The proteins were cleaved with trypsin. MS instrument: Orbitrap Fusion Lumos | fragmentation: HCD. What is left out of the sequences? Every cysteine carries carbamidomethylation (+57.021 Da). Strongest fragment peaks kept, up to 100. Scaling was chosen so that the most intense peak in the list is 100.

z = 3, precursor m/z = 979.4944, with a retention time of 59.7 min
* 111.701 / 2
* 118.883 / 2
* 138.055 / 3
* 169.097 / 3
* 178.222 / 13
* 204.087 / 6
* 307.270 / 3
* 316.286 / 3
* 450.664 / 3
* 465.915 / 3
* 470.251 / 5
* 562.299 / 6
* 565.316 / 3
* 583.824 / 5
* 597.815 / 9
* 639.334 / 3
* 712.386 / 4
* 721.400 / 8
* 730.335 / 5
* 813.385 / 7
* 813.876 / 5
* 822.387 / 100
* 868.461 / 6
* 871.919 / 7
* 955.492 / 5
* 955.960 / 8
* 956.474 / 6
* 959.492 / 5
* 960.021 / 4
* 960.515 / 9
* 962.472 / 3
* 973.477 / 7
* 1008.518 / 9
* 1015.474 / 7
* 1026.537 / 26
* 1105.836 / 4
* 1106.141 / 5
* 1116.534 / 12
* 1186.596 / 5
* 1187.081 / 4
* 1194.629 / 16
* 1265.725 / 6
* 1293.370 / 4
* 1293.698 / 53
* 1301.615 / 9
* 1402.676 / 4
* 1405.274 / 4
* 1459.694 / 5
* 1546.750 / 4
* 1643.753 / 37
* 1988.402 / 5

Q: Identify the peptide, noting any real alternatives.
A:
  LQSVHGVFSAPAVPSGTGQTSSELEAHSR - near certain, 99%

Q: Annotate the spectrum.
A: 822.387 = y16 2+, 1293.698 = b13, 1643.753 = y16, 1026.537 = b10, 1194.629 = b12, 1116.534 = y10, 1008.518 = b10-H2O, 1301.615 = y12, 597.815 = b12 2+, 721.400 = b7, 955.960 = y19 2+, 813.385 = y16-H2O 2+, 871.919 = y17 2+, 1015.474 = y9, 973.477 = precursor-H2O 3+, 868.461 = b8, 562.299 = b11 2+, 955.492 = b9, 470.251 = y4, 1186.596 = y24 2+, 813.876 = y16-NH3 2+, 730.335 = y14 2+, 1459.694 = y14, 1402.676 = y13, 712.386 = y6, 565.316 = b5, 169.097 = int(AP)

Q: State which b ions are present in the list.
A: b5, b7, b8, b9, b10, b11, b12 and b13.

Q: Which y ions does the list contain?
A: y4, y6, y9, y10, y12, y13, y14, y16, y17, y19 and y24.

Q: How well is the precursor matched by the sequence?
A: Since the calculated m/z is 979.4881, the error works out to +6.5 ppm.